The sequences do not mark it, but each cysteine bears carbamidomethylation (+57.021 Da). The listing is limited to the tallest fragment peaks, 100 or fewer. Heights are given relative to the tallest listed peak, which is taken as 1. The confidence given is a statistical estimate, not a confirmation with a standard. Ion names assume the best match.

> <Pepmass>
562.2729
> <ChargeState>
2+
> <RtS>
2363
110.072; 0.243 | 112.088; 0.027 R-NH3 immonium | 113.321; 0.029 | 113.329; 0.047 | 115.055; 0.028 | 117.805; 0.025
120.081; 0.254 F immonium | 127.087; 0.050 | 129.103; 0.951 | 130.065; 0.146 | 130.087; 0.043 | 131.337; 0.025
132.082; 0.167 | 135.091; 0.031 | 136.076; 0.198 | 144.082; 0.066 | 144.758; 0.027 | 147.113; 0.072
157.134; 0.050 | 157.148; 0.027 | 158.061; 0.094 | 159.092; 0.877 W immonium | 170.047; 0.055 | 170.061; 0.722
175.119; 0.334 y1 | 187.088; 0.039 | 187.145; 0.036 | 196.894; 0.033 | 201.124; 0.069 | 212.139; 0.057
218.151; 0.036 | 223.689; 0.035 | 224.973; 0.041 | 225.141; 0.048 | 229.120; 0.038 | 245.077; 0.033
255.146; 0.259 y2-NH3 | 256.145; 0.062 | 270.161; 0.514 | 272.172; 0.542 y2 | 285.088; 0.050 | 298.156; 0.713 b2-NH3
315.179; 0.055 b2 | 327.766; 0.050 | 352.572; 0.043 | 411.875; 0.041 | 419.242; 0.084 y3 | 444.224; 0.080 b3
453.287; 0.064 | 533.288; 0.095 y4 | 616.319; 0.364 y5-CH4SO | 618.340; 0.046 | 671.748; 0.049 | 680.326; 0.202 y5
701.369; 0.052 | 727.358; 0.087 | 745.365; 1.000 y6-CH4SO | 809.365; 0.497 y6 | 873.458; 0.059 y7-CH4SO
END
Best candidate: WKEM[+15.9949]NFPR
Conf.: 99%
Chemical formula: C51H74N14O13S | Calculated mass: 1122.5280 Da | Matched intensity: 54% | Cleavages seen: 6 of 7 | From protein: Poly(A)-specific ribonuclease PNLDC1 (PNLDC1, Q8NA58) | Measured neutral mass: 1122.531 Da

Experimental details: The sample was prepared from Homo sapiens. The fragmentation method was HCD.